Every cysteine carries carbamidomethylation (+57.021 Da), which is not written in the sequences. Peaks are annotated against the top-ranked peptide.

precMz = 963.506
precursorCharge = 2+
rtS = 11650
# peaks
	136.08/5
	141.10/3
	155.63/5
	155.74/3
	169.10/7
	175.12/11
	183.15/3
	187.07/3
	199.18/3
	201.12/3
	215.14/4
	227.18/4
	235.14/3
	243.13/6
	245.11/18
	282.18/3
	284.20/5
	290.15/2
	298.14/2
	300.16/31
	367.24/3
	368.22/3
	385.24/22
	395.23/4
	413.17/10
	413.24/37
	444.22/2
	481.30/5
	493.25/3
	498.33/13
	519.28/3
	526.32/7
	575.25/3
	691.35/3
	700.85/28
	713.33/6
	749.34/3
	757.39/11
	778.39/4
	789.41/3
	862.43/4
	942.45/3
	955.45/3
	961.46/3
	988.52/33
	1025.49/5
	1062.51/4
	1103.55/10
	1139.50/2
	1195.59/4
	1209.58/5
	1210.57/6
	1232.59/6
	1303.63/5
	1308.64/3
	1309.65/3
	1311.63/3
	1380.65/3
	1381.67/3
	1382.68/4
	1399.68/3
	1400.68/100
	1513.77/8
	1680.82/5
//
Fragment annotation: 141.10 int PA-28 | 169.10 int PA | 175.12 y1 | 187.07 int EG | 199.18 int LL-28 | 201.12 int LS | 215.14 a2 | 227.18 int LL | 243.13 b2 | 282.18 int LPA | 284.20 int GLL | 298.14 int PAE | 300.16 b3 | 385.24 a4 | 395.23 b4-18 | 413.17 int PAED | 413.24 b4 | 498.33 a5 | 526.32 b5 | 691.35 y6 | 700.85 y13^2+ | 757.39 y14^2+ | 778.39 y7 | 988.52 y9 | 1103.55 y10 | 1232.59 y11 | 1303.63 y12 | 1382.68 y13-18 | 1400.68 y13 | 1513.77 y14
Peptide call: IEGLLPAEDPLSTAACLR
How sure: tentative, 50%
Alternative assignments: IEGLLPAEDPISTAACLR, tentative, 50%
I/L variants: identical fragment masses.
Precursor neutral mass: 1924.997 Da

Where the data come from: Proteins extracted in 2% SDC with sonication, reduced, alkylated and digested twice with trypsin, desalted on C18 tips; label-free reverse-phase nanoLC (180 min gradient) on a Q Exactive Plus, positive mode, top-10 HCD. Recorded for this sample: organism: Synechococcus; treatment: cyanophage infection. enzyme=trypsin. Ions fragmented via HCD.